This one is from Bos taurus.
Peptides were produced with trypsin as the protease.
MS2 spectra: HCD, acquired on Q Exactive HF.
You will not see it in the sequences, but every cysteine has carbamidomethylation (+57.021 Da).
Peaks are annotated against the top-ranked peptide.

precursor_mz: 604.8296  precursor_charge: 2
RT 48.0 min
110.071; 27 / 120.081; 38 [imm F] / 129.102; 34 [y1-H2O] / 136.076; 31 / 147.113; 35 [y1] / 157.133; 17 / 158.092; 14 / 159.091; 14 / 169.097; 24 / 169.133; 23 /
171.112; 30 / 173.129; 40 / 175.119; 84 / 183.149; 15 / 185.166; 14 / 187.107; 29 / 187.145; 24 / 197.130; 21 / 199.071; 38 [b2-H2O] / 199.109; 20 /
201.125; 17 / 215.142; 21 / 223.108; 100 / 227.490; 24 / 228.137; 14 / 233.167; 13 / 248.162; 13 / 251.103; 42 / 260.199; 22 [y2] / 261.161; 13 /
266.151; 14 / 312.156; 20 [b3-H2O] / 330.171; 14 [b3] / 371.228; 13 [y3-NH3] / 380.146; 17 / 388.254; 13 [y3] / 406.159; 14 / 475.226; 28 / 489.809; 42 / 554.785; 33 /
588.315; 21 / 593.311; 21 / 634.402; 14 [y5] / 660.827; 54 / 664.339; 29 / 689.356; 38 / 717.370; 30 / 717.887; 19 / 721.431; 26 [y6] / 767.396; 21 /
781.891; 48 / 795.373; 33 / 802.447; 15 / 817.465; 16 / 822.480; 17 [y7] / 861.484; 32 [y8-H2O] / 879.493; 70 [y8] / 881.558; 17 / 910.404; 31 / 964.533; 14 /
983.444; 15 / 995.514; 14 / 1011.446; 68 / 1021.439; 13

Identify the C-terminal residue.
Lysine [K].

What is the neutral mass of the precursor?
Mass (neutral) 1207.645 Da, computed as (m/z − 1.00728) × 2.

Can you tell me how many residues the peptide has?
11 residues in total.

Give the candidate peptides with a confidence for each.
[+42.0106]-SSLGTSFVQIK
Estimated confidence: 99%

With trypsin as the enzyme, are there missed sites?
Zero missed sites.

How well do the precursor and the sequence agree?
The calculated m/z equals 604.8297; accordingly, the error equals -0.2 ppm.